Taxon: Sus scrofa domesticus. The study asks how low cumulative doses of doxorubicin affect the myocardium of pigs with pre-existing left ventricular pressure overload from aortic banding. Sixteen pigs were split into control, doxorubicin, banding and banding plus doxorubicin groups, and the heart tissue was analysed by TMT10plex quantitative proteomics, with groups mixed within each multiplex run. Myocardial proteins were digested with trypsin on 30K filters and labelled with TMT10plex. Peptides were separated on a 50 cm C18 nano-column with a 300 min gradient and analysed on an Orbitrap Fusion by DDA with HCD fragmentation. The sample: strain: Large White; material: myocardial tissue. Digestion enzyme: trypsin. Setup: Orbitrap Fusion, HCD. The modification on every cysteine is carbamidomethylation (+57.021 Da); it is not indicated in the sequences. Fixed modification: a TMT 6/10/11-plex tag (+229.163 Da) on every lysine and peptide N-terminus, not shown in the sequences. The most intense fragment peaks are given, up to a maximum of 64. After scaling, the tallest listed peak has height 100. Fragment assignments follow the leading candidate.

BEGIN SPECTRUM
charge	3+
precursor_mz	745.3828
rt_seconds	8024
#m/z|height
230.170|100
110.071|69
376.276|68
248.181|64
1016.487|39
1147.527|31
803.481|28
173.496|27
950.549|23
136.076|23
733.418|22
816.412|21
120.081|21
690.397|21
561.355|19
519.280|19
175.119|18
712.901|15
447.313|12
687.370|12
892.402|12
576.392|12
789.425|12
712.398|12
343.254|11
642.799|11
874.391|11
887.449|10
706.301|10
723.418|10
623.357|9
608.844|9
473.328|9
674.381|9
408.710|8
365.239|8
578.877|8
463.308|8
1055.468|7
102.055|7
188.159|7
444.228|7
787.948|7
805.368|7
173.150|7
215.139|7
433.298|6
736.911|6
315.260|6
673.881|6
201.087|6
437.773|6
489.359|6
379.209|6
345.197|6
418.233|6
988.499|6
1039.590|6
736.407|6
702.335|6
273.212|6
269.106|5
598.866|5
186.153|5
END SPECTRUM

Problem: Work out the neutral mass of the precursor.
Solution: In daltons, 2233.127, from (m/z − 1.00728) × 3.

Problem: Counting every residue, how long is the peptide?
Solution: The peptide has 16 residues.

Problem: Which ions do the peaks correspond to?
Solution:
imm. E 102.055
imm. H 110.071
imm. F 120.081
internal AE 201.087
whole tag 230.170
internal MH 269.106
y1 376.276
b2 418.233
y2 447.313
b3 519.280
y3 561.355
b10^2 642.799
b5 687.370
y4 690.397
y5 803.481
b6 816.412
b7 887.449
y6 950.549
a8 988.499
b8 1016.487
b9 1147.527

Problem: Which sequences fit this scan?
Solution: GMTPAEAEMHFLENAK (99%)

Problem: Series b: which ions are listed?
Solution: b2, b3, b5, b6, b7, b8, b9 and b10.

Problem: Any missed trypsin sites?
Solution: None were missed.